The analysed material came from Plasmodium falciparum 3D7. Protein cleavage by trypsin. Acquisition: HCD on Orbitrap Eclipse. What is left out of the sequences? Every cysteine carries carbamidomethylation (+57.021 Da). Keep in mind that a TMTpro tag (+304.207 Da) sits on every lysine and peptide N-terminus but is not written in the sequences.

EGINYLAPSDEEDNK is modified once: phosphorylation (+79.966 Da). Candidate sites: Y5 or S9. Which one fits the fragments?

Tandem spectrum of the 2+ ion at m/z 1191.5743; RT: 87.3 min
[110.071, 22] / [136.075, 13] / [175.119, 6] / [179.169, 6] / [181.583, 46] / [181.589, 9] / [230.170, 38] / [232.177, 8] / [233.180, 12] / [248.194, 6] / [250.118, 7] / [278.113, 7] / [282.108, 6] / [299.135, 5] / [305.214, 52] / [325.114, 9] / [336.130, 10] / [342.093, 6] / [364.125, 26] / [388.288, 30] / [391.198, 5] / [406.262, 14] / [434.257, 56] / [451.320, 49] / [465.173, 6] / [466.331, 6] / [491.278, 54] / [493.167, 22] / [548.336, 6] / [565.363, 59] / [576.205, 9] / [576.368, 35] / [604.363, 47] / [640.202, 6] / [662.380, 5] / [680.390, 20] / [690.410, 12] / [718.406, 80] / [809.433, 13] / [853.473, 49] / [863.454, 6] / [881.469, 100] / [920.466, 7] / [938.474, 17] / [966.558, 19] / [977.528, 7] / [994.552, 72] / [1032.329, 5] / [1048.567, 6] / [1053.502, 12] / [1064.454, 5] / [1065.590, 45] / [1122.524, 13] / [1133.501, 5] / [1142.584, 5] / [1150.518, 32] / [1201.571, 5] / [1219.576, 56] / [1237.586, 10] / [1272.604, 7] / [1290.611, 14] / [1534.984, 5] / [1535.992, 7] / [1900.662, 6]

Assigned site S9: EGINYLAPS(+79.97)DEEDNK. S9 accounts for b5 at 881.469, b6 at 994.552 and b7 at 1065.590, which Y5 cannot do.

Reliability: high
Interpreted peaks: 881.469 b5; 718.406 b4; 994.552 b6; 565.363 y2; 434.257 b1; 1219.576 y8-H3PO4; 491.278 b2; 305.214 tag ion; 853.473 a5; 451.320 y1; 604.363 b3; 1065.590 b7; 576.368 a3; 680.390 y3; 966.558 a6; 938.474 y5; 406.262 a1; 1290.611 y9-H3PO4; 809.433 y4; 1122.524 y7-H3PO4; 136.075 imm. Y; 690.410 a4; 1053.502 y6; 977.528 b6-NH3; 250.118 int. NY-CO; 920.466 y5-H2O; 278.113 int. NY; 1048.567 b7-NH3; 863.454 b5-H2O; 548.336 y2-NH3; 662.380 y3-H2O; 1142.584 precursor-H3PO4++; 391.198 int. INY